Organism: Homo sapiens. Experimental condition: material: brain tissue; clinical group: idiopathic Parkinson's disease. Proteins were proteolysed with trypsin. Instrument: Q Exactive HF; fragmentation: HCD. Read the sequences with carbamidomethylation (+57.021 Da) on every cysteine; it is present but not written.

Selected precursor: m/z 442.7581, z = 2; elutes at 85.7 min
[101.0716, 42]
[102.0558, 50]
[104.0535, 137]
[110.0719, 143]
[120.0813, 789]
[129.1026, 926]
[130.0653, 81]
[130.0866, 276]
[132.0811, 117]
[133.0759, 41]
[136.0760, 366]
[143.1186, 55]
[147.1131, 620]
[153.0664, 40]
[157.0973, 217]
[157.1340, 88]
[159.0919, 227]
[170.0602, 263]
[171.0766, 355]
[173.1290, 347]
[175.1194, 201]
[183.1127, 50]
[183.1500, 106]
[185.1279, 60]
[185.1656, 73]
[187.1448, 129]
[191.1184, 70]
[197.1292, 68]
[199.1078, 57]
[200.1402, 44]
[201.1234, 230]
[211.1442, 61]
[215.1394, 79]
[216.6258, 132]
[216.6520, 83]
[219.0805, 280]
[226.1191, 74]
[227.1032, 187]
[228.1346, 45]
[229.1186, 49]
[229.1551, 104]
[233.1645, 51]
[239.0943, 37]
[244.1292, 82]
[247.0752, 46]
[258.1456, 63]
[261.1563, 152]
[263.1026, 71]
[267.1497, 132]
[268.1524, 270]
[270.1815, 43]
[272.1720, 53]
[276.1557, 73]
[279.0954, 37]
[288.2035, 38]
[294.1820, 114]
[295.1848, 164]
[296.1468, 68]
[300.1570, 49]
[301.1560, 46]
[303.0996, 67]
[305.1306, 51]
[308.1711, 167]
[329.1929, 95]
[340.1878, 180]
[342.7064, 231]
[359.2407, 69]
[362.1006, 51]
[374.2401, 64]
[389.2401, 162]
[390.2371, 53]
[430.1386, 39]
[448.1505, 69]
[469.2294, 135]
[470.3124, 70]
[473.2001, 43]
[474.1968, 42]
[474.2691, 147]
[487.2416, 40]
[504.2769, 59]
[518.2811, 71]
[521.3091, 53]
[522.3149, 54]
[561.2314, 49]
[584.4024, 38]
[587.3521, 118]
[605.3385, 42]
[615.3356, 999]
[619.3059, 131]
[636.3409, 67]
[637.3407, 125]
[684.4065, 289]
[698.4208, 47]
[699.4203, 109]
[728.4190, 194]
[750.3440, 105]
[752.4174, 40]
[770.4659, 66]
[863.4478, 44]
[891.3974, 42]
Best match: GVIPELEK
Est. probability: 0.99
Not ruled out: none close
Chemical formula: C40H69N9O13; Monoisotopic mass: 883.5015 Da; Precursor mass error: +0.2 ppm; Bonds covered: 6 of 7; Protein's organism: Homo sapiens; Precursor neutral mass: 883.502 Da
Ions assigned:
| m/z | ion |
|---|---|
| 147.1131 | y(1)+ +K |
| 276.1557 | y(2)+ +E |
| 389.2401 | y(3)+ +L |
| 518.2811 | y(4)+ +E |
| 615.3356 | y(5)+ +P |
| 308.1711 | y(5)++ |
| 728.4190 | y(6)+ +I |
| 157.0973 | b(2)+ +GV |
| 270.1815 | b(3)+ +I |
| 130.0866 | y(1)-NH3+ |
| 258.1456 | y(2)-H2O+ |
| 129.1026 | a(2)+ |
| 340.1878 | IPE internal |
| 469.2294 | PELE internal |
| 102.0558 | immonium E |